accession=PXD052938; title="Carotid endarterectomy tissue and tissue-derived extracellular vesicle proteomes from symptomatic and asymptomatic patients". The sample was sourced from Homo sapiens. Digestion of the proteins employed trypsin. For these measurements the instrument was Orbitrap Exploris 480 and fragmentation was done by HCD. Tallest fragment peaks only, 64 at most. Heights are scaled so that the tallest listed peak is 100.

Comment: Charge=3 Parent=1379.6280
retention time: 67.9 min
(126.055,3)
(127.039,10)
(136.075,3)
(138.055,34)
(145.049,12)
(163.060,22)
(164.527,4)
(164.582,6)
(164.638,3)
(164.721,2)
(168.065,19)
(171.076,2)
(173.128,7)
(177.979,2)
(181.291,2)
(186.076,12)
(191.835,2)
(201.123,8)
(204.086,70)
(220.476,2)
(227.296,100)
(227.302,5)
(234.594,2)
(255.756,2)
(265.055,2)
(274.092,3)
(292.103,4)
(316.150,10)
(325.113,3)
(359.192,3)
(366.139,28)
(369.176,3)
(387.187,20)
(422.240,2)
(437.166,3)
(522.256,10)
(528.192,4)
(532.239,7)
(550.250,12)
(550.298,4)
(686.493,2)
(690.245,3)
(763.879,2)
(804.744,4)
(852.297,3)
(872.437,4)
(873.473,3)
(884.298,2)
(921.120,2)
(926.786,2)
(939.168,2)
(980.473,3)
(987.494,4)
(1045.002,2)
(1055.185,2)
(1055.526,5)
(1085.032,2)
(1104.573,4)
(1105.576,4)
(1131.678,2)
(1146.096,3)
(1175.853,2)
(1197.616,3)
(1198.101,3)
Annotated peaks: y3 +FQK = 422.240, y4 +Q = 550.298, y19^2 = 1104.573, b2 +SL = 201.123, b3 +D = 316.150, b4 +A = 387.187, b5 +Y = 550.250, b8 +PIL = 873.473, b4-H2O = 369.176, b5-H2O = 532.239, a2 = 173.128, a4 = 359.192, a5 = 522.256, ox HexNAc fragment = 138.055, ox HexNAc-2H2O = 168.065, ox HexNAc-H2O = 186.076, ox HexNAc = 204.086, ox HexHexNAc = 366.139, ox Hex2HexNAc = 528.192, Y1^3 = 987.494, Y2^3 = 1055.185, Imm-Y = 136.075, Y2^3 iso1 = 1055.526
Sequence: SLDAYPILNQAQALENHTEVQFQK with an N-glycan of about 1378 Da, composition not settled, taking the precursor as the M+1 isotope peak (prob. 90%)
Measured neutral mass: 4135.862 Da